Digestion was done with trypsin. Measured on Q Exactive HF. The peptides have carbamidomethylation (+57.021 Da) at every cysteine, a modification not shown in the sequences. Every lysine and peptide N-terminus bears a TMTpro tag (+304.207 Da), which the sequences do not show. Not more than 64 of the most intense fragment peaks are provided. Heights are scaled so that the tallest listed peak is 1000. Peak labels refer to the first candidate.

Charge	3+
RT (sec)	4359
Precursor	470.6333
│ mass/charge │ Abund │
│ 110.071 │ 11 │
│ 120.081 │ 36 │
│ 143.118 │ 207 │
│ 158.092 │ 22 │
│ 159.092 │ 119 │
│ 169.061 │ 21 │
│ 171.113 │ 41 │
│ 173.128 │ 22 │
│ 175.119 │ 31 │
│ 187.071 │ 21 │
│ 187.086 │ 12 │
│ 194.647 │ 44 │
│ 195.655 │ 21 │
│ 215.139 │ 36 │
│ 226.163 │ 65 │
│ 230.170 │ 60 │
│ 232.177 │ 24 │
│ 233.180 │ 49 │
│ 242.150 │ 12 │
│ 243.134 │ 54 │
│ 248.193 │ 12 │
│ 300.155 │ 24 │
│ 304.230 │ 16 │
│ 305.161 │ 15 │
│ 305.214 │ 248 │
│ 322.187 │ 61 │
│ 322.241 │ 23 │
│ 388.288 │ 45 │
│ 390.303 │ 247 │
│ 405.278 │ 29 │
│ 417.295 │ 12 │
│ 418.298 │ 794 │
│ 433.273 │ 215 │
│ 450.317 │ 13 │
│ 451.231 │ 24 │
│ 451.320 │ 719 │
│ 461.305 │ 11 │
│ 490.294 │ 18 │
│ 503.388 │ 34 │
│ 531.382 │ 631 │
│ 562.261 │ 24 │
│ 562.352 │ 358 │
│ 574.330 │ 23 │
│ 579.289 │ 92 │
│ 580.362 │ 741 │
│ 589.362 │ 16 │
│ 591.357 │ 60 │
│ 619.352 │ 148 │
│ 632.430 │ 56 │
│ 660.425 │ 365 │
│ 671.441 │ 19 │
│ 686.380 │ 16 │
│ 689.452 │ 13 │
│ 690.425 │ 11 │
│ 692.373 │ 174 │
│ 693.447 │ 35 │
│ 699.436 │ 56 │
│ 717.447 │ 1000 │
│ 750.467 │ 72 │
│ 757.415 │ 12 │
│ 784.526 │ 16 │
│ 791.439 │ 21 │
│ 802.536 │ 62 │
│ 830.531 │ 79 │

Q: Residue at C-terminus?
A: Lysine [K].

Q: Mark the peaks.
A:
451.32 → y1 +K
226.16 → y1^2
580.36 → y2 +E
693.45 → y3 +L
750.47 → y4 +G
418.30 → b1 +I
531.38 → b2 +L
660.43 → b3 +E
717.45 → b4 +G
830.53 → b5 +L
562.35 → y2-H2O
699.44 → b4-H2O
390.30 → a1
503.39 → a2
632.43 → a3
689.45 → a4
802.54 → a5
143.12 → int. GL-CO
169.06 → int. EG-H2O
171.11 → int. GL
187.07 → int. EG
215.14 → int. LE-CO
243.13 → int. LE
300.16 → int. LEG
305.21 → tag ion

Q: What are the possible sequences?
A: ILEGLEK
ID confidence: 95%
Competing matches: LLEGIEK (prob. 5%)
Leucine and isoleucine cannot be told apart here.

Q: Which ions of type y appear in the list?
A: y1, y2, y3 and y4.

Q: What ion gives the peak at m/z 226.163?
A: m/z 226.163 = y1^2; the last residue (K), charge 2+.

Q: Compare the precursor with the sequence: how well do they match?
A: Taking 470.6335 as the calculated m/z, the error equals -0.4 ppm.

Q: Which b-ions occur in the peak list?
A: b1, b2, b3, b4 and b5.